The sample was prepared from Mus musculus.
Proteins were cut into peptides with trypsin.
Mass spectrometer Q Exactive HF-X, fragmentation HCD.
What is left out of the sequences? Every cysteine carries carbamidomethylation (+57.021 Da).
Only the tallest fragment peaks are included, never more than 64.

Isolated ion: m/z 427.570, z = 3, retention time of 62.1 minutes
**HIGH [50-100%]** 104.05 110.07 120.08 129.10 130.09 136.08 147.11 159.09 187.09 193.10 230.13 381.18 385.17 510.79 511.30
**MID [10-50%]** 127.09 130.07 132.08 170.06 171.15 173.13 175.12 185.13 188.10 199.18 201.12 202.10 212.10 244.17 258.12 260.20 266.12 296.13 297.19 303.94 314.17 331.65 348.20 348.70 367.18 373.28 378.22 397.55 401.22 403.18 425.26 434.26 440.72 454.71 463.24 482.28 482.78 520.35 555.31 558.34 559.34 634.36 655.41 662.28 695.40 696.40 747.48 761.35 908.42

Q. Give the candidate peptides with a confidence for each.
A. HQHMGAVFLLK 0.99

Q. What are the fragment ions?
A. imm(M) 104.05, imm(H) 110.07, imm(F) 120.08, y1-H2O 129.10, y1-NH3 130.09, y1 147.11, b3^2+ 202.10, y2 260.20, b2 266.12, b5^2+ 296.13, b6^2+ 331.65, y3 373.28, b7^2+ 381.18, b3-H2O 385.17, b3 403.18, b8^2+ 454.71, y4 520.35, b6 662.28, y7 747.48, b7 761.35, b8 908.42